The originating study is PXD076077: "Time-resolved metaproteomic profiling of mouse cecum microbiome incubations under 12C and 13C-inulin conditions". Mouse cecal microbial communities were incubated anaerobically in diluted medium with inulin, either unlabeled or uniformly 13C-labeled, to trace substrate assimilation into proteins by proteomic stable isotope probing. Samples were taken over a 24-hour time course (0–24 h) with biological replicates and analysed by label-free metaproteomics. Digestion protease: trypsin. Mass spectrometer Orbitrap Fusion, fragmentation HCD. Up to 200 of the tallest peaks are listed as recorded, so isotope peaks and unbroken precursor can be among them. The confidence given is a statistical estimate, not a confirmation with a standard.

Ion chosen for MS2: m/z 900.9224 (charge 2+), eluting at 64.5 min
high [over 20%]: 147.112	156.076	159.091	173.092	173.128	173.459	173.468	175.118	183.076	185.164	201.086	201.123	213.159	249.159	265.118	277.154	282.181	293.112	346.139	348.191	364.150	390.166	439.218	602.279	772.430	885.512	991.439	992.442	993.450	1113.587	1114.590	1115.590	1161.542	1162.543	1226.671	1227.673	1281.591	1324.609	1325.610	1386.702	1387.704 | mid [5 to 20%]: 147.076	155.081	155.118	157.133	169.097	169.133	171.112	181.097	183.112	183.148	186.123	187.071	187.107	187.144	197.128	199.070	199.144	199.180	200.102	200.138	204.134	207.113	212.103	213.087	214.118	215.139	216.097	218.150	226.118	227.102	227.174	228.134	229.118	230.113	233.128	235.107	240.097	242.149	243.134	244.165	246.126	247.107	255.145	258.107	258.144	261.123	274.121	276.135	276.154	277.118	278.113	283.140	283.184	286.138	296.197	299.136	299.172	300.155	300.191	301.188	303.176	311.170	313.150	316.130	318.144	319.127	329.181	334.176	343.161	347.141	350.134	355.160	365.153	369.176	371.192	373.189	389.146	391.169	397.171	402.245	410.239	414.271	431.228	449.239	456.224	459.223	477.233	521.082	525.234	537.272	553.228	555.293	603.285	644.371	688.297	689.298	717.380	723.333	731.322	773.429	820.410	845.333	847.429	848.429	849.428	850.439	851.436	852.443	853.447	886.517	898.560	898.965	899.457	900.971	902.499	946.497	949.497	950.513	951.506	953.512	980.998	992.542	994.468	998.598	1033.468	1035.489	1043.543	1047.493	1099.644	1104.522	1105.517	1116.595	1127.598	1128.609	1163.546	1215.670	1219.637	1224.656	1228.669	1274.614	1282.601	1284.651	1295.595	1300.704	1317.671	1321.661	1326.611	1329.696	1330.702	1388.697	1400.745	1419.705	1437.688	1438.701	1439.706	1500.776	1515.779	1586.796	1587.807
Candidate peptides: unknown
Neutral mass: 1799.830 Da